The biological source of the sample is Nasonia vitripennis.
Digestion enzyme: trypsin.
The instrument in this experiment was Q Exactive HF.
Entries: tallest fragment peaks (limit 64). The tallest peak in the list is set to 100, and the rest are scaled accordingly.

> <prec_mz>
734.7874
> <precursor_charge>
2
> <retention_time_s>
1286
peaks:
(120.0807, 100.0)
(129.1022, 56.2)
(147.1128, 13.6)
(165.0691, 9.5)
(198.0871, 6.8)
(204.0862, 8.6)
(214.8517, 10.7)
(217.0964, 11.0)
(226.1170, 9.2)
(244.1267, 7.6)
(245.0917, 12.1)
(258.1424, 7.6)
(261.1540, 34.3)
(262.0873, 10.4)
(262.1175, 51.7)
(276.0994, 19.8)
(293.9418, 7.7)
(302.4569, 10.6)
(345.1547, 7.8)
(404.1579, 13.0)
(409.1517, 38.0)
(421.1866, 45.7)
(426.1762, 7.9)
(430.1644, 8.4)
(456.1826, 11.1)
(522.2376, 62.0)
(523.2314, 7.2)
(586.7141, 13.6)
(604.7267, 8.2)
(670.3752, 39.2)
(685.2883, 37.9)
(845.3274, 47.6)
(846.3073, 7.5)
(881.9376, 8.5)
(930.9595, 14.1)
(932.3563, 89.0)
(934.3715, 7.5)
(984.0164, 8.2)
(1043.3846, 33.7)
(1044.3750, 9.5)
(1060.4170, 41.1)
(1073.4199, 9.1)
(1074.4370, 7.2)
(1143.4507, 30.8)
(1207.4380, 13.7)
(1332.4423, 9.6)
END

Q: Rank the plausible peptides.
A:
* FNM(ox)QSC(cam)YTC(cam)NK, very strong

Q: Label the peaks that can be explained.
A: {"120.0807": "imm(F)", "129.1022": "y1-H2O", "147.1128": "y1", "244.1267": "y2-NH3", "245.0917": "b2-NH3", "261.1540": "y2", "262.1175": "b2", "276.0994": "int M(ox)Q", "345.1547": "b3-CH4SO", "404.1579": "y3-NH3", "409.1517": "b3", "421.1866": "y3", "522.2376": "y4", "685.2883": "y5", "845.3274": "y6", "932.3563": "y7", "1043.3846": "y8-NH3", "1060.4170": "y8", "1143.4507": "y9-CH4SO", "1207.4380": "y9"}

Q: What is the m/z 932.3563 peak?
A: m/z 932.3563, ion y7, the last 7 residues (SCYTCNK), charge 1+.

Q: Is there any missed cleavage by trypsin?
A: None.